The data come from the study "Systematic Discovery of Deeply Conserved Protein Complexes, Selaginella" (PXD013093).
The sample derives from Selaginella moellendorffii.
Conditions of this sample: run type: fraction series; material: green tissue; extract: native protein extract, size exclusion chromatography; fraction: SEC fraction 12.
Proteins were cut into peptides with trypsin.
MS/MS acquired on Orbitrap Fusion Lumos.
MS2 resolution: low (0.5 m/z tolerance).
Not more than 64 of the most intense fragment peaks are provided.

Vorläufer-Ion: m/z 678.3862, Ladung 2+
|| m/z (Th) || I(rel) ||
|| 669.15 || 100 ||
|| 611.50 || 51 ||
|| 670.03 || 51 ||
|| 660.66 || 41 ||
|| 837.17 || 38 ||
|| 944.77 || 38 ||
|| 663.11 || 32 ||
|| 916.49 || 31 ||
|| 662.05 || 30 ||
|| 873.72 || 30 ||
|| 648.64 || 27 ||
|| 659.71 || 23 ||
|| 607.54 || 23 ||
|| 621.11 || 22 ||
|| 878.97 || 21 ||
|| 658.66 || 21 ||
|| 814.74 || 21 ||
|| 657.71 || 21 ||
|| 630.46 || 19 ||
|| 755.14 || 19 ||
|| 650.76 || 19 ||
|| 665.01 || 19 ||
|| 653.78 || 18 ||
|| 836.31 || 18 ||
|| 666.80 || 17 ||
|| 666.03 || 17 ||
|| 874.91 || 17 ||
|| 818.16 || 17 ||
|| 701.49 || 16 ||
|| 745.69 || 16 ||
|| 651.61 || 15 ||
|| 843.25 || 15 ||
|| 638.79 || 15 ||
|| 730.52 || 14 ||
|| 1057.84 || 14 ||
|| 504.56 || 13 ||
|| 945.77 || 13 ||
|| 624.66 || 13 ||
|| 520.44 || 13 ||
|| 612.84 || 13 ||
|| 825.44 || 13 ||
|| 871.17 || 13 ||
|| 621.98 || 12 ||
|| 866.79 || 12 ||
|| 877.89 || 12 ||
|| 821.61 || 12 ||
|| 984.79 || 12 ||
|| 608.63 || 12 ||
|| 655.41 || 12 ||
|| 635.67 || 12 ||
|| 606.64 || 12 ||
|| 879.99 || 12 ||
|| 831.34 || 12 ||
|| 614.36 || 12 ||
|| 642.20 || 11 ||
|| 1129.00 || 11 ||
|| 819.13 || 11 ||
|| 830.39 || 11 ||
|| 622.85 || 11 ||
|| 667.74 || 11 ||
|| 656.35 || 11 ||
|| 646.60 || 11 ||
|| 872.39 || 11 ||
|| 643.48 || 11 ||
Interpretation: LNALAQDSLAAIR
Confidence in the match: near certain, 99%
Calculated monoisotopic mass: 1354.7569 Da
Error: +0.7 ppm
Explained intensity: 24%
Measured neutral mass: 1354.758 Da
Residues whose order the peaks leave open: L1-A3, S8-R13
Peak annotations: y6 (630.46); y7 (745.69); y8 (873.72); y9 (944.77); y10 (1057.84); b6 (611.50); prec-H2O(2+) (669.15); y8 isotope (874.91); y9 isotope (945.77)